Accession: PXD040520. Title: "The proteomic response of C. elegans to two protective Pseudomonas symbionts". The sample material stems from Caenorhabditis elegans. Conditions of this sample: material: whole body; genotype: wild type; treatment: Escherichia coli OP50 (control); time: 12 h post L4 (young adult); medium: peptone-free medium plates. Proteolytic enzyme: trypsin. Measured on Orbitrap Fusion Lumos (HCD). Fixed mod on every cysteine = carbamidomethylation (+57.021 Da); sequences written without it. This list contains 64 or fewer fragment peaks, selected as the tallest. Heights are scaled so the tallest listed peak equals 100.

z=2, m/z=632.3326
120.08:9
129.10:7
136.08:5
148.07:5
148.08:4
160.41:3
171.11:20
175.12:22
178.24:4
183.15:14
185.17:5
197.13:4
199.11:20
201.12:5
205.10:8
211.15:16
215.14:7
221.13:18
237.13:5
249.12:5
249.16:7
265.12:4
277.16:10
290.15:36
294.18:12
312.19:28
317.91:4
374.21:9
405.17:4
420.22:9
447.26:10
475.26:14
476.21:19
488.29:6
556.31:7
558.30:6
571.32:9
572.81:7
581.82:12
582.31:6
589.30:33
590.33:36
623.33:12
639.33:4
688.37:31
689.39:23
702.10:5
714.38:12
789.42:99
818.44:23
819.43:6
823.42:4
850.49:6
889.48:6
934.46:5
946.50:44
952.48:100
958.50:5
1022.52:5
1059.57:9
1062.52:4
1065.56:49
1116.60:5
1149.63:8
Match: TPLYTVLADDR 99%
Mods: none
Calculated monoisotopic mass: 1262.6507 Da
Mass error: -0.0 ppm
Explained intensity: 65%
Bonds covered: 10 of 10
Observed mass: 1262.651 Da
Order not shown by the fragments: none
Peak assignments: Imm-Y = 136.08, a2 = 171.11, y1 = 175.12, int. PL-CO = 183.15, b2 = 199.11, int. TV = 201.12, int. PL = 211.15, int. YT-CO = 237.13, int. LY-CO = 249.16, int. YT = 265.12, int. LY = 277.16, y2 = 290.15, b3-H2O = 294.18, b3 = 312.19, y3 = 405.17, a4 = 447.26, b4 = 475.26, y4 = 476.21, b5-H2O = 558.30, y10-H2O++ = 572.81, y10++ = 581.82, y5 = 589.30, parent-H2O++ = 623.33, y6 = 688.37, y7 = 789.42, y8-H2O = 934.46, y8 = 952.48, y9 = 1065.56